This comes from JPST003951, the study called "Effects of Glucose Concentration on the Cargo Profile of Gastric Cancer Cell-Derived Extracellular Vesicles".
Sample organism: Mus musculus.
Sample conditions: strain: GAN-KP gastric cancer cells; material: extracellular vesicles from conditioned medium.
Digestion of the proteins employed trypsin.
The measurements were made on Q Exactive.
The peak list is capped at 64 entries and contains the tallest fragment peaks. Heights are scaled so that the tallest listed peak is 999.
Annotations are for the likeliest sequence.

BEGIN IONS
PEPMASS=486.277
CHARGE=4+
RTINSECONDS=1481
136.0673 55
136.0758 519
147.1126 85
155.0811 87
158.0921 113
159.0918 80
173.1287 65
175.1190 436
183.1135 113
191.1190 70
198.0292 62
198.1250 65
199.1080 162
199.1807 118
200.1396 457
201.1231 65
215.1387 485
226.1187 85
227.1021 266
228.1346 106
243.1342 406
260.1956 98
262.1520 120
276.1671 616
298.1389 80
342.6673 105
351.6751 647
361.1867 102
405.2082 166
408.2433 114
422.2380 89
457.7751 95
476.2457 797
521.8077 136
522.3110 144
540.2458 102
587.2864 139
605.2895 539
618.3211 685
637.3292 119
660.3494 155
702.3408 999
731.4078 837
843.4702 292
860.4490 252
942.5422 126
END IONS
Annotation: Y immonium at 136.0758, int PG at 155.0811, y1-NH3 at 158.0921, y1 at 175.1190, b2-NH3 at 183.1135, int PE-CO at 199.1080, b2 at 200.1396, int PGA at 226.1187, int PE at 227.1021, int VQ at 228.1346, y2 at 276.1671, int PEA at 298.1389, y6-H2O²⁺ at 342.6673, y6²⁺ at 351.6751, y3 at 405.2082, b8²⁺ at 408.2433, y4 at 476.2457, b10²⁺ at 521.8077, b10²⁺+i at 522.3110, y5 at 605.2895, y6 at 702.3408
Proposed peptide: AKPGAYKVQVVVPEAETR
Estimated confidence: 0.99
Could also be: none
PTMs: none
Share of listed intensity explained: 58%
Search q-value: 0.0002
From protein: BOS complex subunit NOMO1 (Nomo1, Q6GQT9)
Protein's organism: Mus musculus
Residues whose order the peaks leave open: A1-K2, P3-V8, Q9-V10